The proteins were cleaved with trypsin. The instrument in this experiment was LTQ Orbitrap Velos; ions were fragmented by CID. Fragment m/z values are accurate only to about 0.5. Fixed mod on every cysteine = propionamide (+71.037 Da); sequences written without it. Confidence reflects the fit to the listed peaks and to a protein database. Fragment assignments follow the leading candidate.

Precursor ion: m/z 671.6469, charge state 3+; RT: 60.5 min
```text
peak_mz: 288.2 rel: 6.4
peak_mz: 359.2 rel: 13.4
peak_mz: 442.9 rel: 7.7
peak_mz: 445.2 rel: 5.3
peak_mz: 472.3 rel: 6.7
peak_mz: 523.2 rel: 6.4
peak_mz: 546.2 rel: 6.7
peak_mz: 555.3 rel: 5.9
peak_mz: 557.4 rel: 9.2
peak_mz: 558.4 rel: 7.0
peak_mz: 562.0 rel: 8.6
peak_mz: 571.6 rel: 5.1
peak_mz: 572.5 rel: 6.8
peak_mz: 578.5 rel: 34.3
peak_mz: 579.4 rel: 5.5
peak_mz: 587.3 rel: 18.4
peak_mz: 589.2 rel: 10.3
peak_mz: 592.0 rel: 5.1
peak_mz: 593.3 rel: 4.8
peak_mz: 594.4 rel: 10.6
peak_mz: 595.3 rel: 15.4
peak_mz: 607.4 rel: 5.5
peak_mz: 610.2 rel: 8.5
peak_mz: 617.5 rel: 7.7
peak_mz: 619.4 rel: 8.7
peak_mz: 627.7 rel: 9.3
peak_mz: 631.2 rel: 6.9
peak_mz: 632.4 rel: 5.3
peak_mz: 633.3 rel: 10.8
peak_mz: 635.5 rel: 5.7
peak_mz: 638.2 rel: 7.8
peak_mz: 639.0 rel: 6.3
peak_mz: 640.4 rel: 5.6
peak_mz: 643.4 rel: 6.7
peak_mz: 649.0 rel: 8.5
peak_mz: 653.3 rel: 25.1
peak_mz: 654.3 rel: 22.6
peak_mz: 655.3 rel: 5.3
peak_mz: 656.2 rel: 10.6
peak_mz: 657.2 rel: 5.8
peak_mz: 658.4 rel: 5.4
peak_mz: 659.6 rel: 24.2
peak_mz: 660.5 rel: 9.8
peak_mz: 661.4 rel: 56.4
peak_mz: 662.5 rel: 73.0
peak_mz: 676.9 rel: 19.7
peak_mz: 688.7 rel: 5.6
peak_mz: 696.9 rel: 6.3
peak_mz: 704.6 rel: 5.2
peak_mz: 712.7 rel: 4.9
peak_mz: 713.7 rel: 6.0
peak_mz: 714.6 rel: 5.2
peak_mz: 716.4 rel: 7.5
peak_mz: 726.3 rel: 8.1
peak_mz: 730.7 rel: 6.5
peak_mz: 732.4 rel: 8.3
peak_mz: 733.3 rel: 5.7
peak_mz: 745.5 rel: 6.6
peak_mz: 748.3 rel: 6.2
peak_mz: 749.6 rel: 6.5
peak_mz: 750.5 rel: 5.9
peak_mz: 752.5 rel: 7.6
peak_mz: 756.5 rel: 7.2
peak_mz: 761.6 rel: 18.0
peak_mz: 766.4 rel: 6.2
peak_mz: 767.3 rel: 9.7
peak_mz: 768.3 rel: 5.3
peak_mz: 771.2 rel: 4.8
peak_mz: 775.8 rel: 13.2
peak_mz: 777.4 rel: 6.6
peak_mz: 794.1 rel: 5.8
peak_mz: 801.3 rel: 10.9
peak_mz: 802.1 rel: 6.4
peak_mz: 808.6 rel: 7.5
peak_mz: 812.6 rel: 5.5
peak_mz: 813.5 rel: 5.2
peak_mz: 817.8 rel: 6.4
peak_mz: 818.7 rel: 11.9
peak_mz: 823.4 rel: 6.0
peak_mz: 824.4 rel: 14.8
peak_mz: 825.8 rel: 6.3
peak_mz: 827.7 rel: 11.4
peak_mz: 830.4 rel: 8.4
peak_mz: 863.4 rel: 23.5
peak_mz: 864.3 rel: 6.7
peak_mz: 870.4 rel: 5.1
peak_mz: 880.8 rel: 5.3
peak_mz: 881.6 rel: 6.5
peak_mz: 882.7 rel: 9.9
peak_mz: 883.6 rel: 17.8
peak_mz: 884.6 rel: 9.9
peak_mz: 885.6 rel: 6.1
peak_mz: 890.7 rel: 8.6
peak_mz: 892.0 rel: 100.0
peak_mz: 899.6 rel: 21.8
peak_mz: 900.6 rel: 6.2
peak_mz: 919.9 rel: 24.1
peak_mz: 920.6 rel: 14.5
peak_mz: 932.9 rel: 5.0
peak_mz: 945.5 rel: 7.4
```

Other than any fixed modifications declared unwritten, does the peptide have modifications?
No, nothing to report.

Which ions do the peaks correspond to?
288.2: y2
359.2: y3
472.3: y4
587.3: y5
595.3: y10++
661.4: b6
676.9: y11++
716.4: y6
726.3: y12++
824.4: b7
827.7: b14++
830.4: y7
863.4: b15++
892.0: y15++
919.9: b16++
945.5: y8

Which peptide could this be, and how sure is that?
{"VMPSFVYDEDNEDLAIR": "secure"}